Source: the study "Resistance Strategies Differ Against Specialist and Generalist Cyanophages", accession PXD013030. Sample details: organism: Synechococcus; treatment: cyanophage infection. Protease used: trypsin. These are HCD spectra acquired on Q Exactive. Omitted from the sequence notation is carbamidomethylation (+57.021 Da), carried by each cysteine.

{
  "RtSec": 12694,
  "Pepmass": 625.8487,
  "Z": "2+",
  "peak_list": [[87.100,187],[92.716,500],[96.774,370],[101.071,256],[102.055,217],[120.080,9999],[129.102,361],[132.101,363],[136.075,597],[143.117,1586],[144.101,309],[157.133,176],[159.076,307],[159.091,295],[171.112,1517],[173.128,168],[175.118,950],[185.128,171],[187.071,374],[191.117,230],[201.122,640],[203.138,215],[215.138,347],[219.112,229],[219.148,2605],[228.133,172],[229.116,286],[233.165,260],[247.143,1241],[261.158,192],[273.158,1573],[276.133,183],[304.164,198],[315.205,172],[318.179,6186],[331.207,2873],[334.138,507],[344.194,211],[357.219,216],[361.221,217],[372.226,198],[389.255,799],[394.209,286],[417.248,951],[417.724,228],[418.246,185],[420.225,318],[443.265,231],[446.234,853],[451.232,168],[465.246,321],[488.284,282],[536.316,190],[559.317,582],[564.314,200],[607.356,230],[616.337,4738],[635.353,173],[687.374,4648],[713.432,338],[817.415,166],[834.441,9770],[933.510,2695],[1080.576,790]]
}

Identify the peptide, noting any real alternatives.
{"GLFVFAGIDGVR": 0.99}

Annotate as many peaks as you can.
120.080 = F immonium, 143.117 = a2, 171.112 = b2, 175.118 = y1, 191.117 = internal-FA-CO, 201.122 = internal-ID-CO, 219.112 = internal-FA, 219.148 = internal-FV-CO, 229.116 = internal-ID, 233.165 = internal-LF-CO, 247.143 = internal-FV, 261.158 = internal-LF, 276.133 = internal-FAG, 318.179 = b3, 331.207 = y3, 344.194 = y7++, 389.255 = a4, 394.209 = internal-FVF, 417.248 = b4, 417.724 = y8++, 446.234 = y4, 465.246 = internal-FVFA, 536.316 = a5, 559.317 = y5, 564.314 = b5, 607.356 = a6, 616.337 = y6, 635.353 = b6, 687.374 = y7, 817.415 = y8-NH3, 834.441 = y8, 933.510 = y9, 1080.576 = y10

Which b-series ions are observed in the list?
b2, b3, b4, b5 and b6.